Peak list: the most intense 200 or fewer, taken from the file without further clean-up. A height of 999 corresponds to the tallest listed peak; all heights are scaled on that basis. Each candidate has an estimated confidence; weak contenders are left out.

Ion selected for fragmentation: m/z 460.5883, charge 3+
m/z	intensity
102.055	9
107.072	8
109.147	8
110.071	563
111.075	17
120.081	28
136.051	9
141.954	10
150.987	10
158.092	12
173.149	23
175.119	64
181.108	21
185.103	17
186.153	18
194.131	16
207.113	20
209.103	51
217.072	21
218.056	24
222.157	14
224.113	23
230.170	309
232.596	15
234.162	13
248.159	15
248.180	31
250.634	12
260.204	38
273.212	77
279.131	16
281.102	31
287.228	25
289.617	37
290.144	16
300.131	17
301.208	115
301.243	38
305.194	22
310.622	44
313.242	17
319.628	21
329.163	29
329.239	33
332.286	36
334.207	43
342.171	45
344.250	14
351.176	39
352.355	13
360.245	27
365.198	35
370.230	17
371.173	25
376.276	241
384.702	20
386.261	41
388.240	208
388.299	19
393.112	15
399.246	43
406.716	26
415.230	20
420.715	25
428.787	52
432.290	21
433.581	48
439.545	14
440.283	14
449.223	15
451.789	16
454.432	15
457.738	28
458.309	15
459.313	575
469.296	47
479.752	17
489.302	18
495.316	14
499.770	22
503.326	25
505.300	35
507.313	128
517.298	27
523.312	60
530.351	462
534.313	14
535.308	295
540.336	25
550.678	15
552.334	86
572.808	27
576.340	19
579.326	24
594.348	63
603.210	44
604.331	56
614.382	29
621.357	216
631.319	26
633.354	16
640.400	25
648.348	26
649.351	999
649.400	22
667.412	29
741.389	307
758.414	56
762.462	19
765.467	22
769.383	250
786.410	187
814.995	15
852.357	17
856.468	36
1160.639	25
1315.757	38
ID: [TMT6plex]-ASFNHAM[Oxidation]K[TMT6plex]
Est. probability: 0.99
Close rivals: nothing close
Theoretical neutral mass: 1378.7433 Da
Cleavages seen: 7 of 7
Observed mass: 1378.743 Da
Residues whose order the peaks leave open: none
Identified fragments: imm. H = 110.071, imm. H isotope = 111.075, imm. F = 120.081, internal HA-CO = 181.108, internal HA = 209.103, intact tag = 230.170, a1 = 273.212, b1 = 301.208, a2 = 360.245, b2-H2O = 370.230, y1 = 376.276, b5-H2O 2+ = 384.702, b2 = 388.240, b6-NH3 2+ = 420.715, y2-CH4SO = 459.313, y2-H2O = 505.300, a3 = 507.313, b3-H2O = 517.298, y2 = 523.312, y3-CH4SO = 530.351, b3 = 535.308, y3-H2O = 576.340, y3 = 594.348, a4 = 621.357, b4 = 649.351, y4-CH4SO = 667.412, a5 = 758.414, b5-NH3 = 769.383, b5 = 786.410

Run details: The origin of the sample is Canis lupus familiaris. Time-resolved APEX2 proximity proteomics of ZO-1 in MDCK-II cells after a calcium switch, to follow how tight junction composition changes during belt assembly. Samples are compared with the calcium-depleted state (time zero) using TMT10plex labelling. The sample: strain: MDCK-II. Proteins were cut into peptides with trypsin. Note that the instrument was Orbitrap Fusion Lumos.